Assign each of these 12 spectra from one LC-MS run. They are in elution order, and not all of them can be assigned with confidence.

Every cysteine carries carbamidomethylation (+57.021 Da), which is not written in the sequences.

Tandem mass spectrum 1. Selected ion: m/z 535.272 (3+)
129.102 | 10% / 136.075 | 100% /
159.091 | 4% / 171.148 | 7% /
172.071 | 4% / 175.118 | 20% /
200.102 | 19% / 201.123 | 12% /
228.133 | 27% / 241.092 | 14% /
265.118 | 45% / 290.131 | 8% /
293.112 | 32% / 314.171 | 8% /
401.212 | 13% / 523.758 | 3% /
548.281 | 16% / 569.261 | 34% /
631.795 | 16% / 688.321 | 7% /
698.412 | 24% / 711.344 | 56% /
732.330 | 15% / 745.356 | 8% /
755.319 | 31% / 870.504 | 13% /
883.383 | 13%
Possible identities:
- INLSEWKNNQNSR as its M+1 isotope (confidence 99%)
Mods: none; Protein match: Nucleoid-associated protein PP_0973 (PP_0973, Q88P80); Precursor neutral mass: 1602.794 Da (M+1 peak); Residues the ladder does not order: S4-E5, W6-K7, N8-S12
Explained peaks:
y1: 175.118
y6: 732.330
y8(2+): 523.758
y10(2+): 631.795
y12(2+): 745.356
b2: 228.133
imm(W): 159.091

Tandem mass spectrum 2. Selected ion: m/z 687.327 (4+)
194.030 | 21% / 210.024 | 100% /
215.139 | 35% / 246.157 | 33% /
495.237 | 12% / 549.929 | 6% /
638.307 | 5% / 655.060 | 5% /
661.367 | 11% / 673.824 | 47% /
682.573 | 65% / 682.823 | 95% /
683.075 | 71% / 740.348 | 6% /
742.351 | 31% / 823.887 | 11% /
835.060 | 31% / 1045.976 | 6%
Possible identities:
- ELGDLKENAEYHAAREEQGMVEAR as its M+1 isotope (confidence 85%)
Mods: none; Protein match: Transcription elongation factor GreA (greA, Q88DU7); Precursor neutral mass: 2745.279 Da (M+1 peak); Residues the ladder does not order: E1-L2, G3-E10, A14-E22, A23-R24
Explained peaks:
y2: 246.157
y11(2+): 638.307
y12(2+): 673.824
y13(2+): 742.351
y13(3+): 495.237
y14(2+): 823.887
y22(3+): 835.060
a2: 215.139
prec-18(4+): 682.573
prec-17(4+): 682.823
prec-17(4+) iso1: 683.075

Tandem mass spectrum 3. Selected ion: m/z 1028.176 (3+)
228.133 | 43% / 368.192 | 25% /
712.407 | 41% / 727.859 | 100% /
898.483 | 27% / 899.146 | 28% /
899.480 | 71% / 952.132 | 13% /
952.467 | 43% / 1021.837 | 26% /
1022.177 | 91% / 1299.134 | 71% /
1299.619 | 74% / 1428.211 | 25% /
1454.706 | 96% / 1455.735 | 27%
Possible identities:
- NLSAVGDHSTFQVLGTPNCGKGEPNQVVR as its M+1 isotope (confidence 60%)
Precursor neutral mass: 3081.506 Da (M+1 peak)
Explained peaks:
y6: 712.407
y13: 1454.706
y13(2+): 727.859
y24(2+): 1299.134
y27(3+): 952.132
b2: 228.133
b4-18: 368.192
prec-18(3+): 1021.837
y27(3+) iso1: 952.467
prec-18(3+) iso1: 1022.177

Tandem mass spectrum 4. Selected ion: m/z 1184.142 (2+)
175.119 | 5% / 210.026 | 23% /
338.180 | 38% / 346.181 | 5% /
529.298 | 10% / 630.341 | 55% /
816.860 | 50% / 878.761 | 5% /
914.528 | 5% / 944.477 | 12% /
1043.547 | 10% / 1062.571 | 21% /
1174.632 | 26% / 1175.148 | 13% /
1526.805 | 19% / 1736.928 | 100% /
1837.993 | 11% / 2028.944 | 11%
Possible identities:
- IEGTKTPIGGGAGAIVGGVAGSAVGGGR as its M+1 isotope (confidence 90%)
Mods: none; Protein match: Outer membrane lipoprotein (slyB, Q88NS3); Precursor neutral mass: 2366.269 Da (M+1 peak); Residues the ladder does not order: I1-E2, G3-K5, P7-I8, G9-I15, G17-V24
Explained peaks:
y1: 175.119
y4: 346.181
y12: 944.477
y13: 1043.547
y20: 1526.805
y22: 1736.928
y23: 1837.993
y26(2+): 1062.571
b5: 529.298
b6: 630.341
prec-18(2+): 1174.632
prec-17(2+): 1175.148

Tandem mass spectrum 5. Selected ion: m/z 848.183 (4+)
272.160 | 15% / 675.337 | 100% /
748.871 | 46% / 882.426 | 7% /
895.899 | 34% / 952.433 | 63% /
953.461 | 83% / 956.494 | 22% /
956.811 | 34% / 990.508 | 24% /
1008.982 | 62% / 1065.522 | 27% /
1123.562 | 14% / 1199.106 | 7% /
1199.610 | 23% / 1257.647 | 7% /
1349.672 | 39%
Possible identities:
- SALFTPMKNPGLIIIDEEHDGSYKQQEGLR as its M+3 isotope (confidence 60%)
Precursor neutral mass: 3388.703 Da (M+3 peak)
Explained peaks:
y15(2+): 895.899
y16(2+): 952.433
y17(2+): 1008.982
y18(2+): 1065.522
y21(2+): 1199.106
b3: 272.160
b9: 990.508
y21(2+) iso1: 1199.610

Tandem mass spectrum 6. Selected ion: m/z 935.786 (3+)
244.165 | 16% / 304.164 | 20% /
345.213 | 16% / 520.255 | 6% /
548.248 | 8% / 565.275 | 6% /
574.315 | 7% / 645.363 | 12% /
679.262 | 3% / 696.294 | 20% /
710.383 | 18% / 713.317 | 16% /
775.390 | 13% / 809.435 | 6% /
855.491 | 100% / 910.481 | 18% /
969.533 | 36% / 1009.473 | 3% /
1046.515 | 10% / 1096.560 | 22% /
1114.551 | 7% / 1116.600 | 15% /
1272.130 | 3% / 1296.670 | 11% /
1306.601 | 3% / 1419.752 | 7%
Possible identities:
- ANDGNQLPNTPNNSASLWTTYSITPK as its M+1 isotope (confidence 90%)
Mods: none; Protein match: Outer membrane ferric siderophore receptor (PP_0861, Q88PI9); Precursor neutral mass: 2804.336 Da (M+1 peak); Residues the ladder does not order: A1-L7, P8-A15, S16-L17, T20-I23, P25-K26
Explained peaks:
y2: 244.165
y3: 345.213
y7: 809.435
y8: 910.481
y9: 1096.560
y11: 1296.670
y19(2+): 1046.515
b7: 713.317
b7-17: 696.294

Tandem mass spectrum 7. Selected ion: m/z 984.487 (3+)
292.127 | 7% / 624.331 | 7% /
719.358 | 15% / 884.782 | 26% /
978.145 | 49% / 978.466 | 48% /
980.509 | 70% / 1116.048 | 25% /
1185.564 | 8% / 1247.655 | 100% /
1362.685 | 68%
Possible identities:
- KPSCVFPGICENLNTDHSSLIELYR as its M+2 isotope (confidence 60%)
- EGSEVKEGQQLYQIDPAVYEATLANAK (confidence 15%)
Precursor neutral mass: 2950.439 Da (M+2 peak)
Explained peaks (best match):
y19(2+): 1116.048
b6: 719.358
b21(2+): 1185.564
prec-17(3+): 978.145

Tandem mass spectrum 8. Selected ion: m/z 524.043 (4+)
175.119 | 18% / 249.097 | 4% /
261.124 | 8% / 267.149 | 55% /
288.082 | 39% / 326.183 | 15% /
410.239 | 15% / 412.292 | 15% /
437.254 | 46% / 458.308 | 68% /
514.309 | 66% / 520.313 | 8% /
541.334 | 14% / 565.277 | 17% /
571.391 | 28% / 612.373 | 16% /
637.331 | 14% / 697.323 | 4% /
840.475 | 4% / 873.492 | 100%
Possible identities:
- KGLLEALDKAIELDQQHIG as its M+2 isotope (confidence 90%)
Mods: none; Protein match: Enoyl-CoA hydratase/isomerase family protein (PP_1845, Q88LT2); Precursor neutral mass: 2092.143 Da (M+2 peak); Residues the ladder does not order: K1-L4, L7-D8, K9-A10, I11-L13, D14-Q16, H17-G19
Explained peaks:
y3: 326.183
y6: 697.323
b4: 412.292
b5: 541.334
b6: 612.373
b8: 840.475
b10(2+): 520.313
y5-17: 565.277

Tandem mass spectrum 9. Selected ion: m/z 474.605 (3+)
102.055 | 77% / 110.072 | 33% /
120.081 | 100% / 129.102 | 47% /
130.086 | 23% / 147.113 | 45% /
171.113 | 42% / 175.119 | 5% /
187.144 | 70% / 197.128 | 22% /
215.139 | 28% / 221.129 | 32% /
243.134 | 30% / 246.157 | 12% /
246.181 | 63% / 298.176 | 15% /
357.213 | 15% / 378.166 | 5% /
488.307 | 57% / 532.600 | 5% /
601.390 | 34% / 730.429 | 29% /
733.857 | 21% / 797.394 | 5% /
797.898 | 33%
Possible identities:
- TLTFEVEILEVK as its M+1 isotope (confidence 99%)
Mods: none; Protein match: Peptidyl-prolyl cis-trans isomerase (fkpB, Q88Q90); Precursor neutral mass: 1420.793 Da (M+1 peak); Residues the ladder does not order: T1-L2, T3-V6, L9-E10
Explained peaks:
y1: 147.113
y2: 246.181
y4: 488.307
y5: 601.390
y6: 730.429
b2: 215.139
y1-18: 129.102
y1-17: 130.086
y3-18: 357.213
b2-18: 197.128
b3-18: 298.176
a2: 187.144
int. EI: 243.134
int. TFE: 378.166
imm(E): 102.055
imm(F): 120.081

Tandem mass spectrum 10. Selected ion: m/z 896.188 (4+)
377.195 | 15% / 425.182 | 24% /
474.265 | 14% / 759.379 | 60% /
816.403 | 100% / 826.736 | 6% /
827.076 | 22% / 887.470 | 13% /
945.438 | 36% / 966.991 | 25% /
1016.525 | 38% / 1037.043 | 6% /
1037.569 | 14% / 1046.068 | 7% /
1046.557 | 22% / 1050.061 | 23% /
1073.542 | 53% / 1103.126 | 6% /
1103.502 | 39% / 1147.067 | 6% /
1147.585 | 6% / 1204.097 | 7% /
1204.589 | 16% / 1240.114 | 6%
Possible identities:
- VRLGAYIGEGTTIMHEGFVNFNAGTEGPGMIEGR as its M+1 isotope (confidence 75%)
- VRLGAYIGEGTTIMHEGFVNFN(+0.98)AGTEGPGMIEGR (confidence 5%)
Protein match: 2,3,4,5-tetrahydropyridine-2,6-dicarboxylate N-succinyltransferase (dapD, Q88MP1); Precursor neutral mass: 3580.723 Da (M+1 peak)
Explained peaks (best match):
y4: 474.265
y7: 759.379
y8: 816.403
y9: 945.438
y11: 1103.502
b18(2+): 966.991
b19(2+): 1016.525
b20(2+): 1073.542
b21(2+): 1147.067
b22(2+): 1204.097
b23(3+): 826.736
b23(3+) iso1: 827.076
b22(2+) iso1: 1204.589

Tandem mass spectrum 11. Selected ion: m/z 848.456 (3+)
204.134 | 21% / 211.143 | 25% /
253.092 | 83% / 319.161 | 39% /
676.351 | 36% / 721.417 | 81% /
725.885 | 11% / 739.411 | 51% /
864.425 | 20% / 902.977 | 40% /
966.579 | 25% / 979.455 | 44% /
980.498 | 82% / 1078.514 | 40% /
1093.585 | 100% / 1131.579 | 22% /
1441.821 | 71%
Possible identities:
- IPAPAAFAPSSLNNVLGEYLAKN(+0.98)GK (confidence 90%)
Mods: deamidation on N23; Protein match: 2,3-bisphosphoglycerate-independent phosphoglycerate mutase (gpmI, Q88CX4); Precursor neutral mass: 2542.346 Da; Residues the ladder does not order: I1-P2, P4-A8, P9-V15, G17-K22, G24-K25
Explained peaks:
y2: 204.134
y3: 319.161
y9: 980.498
y10: 1093.585
y17(2+): 902.977
y22(2+): 1131.579
b2: 211.143
b8: 739.411

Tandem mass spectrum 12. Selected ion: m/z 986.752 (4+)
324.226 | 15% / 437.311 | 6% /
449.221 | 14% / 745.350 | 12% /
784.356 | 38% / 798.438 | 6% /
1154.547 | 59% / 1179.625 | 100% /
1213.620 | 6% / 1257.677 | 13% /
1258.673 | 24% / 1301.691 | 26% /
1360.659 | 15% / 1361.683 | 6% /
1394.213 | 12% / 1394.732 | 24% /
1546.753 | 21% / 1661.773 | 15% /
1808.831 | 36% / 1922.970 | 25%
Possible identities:
- QQQSPSQLADAWSGVPLLLLFDWFCDWTHLILR as its M+3 isotope (confidence 90%)
Mods: only the fixed ones; Protein match: DNA polymerase III subunit delta' (holB, Q88LG7); Precursor neutral mass: 3942.979 Da (M+3 peak); Residues the ladder does not order: Q1-Q7, L8-A11, W12-S13, G14-V15, P16-L20, C25-R33
Explained peaks:
y9: 1213.620
y10: 1360.659
y11: 1546.753
y12: 1661.773
y13: 1808.831
y18(2+): 1179.625
y20(2+): 1257.677
y22(2+): 1394.213
b7: 784.356
b11: 1154.547
int. PLL: 324.226
int. PLLL: 437.311

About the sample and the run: The origin of the sample is Pseudomonas putida KT2440. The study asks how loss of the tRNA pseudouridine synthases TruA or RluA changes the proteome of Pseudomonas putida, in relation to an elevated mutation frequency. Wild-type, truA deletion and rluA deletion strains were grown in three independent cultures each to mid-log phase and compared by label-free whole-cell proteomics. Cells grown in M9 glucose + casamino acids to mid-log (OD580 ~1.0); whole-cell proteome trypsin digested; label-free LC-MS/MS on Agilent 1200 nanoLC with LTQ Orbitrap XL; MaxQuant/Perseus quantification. Experimental condition: strain: PaW85 (KT2440 isogenic); material: whole cells; genotype: rluA deletion; medium: M9 glucose + casamino acids; time: mid-log phase. The digest was prepared with trypsin. Recorded on LTQ Orbitrap XL.